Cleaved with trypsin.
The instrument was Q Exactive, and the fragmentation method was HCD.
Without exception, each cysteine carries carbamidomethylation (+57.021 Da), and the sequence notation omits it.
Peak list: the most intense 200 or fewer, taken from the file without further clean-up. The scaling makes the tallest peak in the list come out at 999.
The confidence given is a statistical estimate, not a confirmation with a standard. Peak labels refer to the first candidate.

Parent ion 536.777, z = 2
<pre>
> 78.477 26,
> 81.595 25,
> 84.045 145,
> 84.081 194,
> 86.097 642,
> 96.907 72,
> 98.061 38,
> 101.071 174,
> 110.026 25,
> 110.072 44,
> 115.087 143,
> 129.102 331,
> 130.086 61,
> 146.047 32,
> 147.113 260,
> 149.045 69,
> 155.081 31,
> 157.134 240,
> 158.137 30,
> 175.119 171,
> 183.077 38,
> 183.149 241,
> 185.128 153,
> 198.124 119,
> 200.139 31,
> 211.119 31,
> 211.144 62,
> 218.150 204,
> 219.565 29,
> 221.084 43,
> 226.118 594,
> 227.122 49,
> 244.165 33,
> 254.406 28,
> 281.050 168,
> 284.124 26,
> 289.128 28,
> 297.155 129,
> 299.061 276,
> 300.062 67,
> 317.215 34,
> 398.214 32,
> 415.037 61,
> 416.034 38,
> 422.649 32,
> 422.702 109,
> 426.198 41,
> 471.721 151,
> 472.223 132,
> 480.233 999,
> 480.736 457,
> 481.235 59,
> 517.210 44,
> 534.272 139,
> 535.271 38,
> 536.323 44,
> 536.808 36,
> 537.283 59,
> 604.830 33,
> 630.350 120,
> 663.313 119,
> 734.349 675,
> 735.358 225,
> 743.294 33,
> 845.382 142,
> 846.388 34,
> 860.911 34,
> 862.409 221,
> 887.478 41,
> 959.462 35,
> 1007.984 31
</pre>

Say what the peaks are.
84.045: immonium E-H2O, 84.081: immonium K-NH3, 86.097: immonium L/I, 101.071: immonium Q, 129.102: y1-H2O, 130.086: y1-NH3, 147.113: y1, 183.149: a2, 198.124: int. PQ-CO, 200.139: y2-H2O, 211.144: b2, 218.150: y2, 226.118: int. PQ, 227.122: int. PQ M+1, 297.155: int. PQA, 317.215: y3, 422.702: y8-H2O^2, 426.198: int. PQAE, 471.721: y9-NH3^2, 472.223: y9-NH3^2 M+1, 480.233: y9^2, 480.736: y9^2 M+1, 481.235: y9^2 M+2, 534.272: y5, 535.271: y5 M+1, 663.313: y6, 734.349: y7, 735.358: y7 M+1, 845.382: y8-NH3, 846.388: y8-NH3 M+1, 862.409: y8, 959.462: y9

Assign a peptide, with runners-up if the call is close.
{"IPQAEGCVAK": "99%"}

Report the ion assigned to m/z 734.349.
m/z 734.349 is assigned as y7, that is, the last 7 residues (AEGCVAK), charge 1+.

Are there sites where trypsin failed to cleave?
No site was missed.

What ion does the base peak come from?
mz=480.233; ion=y9^2; description=the last 9 residues (PQAEGCVAK), charge 2+